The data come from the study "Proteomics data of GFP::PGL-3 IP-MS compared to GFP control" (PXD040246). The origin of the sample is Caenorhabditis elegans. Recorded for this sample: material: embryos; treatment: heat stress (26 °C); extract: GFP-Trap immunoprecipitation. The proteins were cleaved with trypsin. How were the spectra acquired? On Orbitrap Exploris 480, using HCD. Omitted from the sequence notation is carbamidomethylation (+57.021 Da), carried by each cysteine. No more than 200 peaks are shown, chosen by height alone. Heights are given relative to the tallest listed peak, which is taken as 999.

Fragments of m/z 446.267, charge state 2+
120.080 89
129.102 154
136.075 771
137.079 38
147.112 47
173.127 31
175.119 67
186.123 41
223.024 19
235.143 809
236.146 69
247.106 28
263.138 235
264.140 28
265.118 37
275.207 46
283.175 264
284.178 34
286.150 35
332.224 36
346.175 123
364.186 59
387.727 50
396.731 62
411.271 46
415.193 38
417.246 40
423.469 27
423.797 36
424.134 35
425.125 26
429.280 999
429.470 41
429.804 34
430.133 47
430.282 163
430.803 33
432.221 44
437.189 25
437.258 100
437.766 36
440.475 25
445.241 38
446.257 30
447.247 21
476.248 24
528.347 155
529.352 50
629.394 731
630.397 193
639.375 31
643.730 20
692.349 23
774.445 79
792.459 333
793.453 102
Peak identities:
y1 +K	147.112
y2 +K	275.207
y3 +G	332.224
y4 +P	429.280
y5 +V	528.347
y6 +T	629.394
y7 +Y	792.459
y7++	396.731
b2 +VY	263.138
b3 +T	364.186
y1-H2O	129.102
y4-H2O	411.271
y7-H2O	774.445
y7-H2O++	387.727
b3-H2O	346.175
a2	235.143
parent-H2O++	437.258
internal GK	186.123
internal YT-H2O	247.106
internal YT	265.118
internal PGK	283.175
immonium Y	136.075
immonium Y isotope	137.079
a2 isotope	236.146
b2 isotope	264.140
internal PGK isotope	284.178
y5 isotope	529.352
y6 isotope	630.397
Proposed peptide: VYTVPGKK (99%)
Molecular formula: C42H70N10O11; Matched intensity: 83%; Backbone bonds with an ion: 7 of 7; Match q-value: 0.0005; Measured neutral mass: 890.519 Da; Order not shown by the fragments: none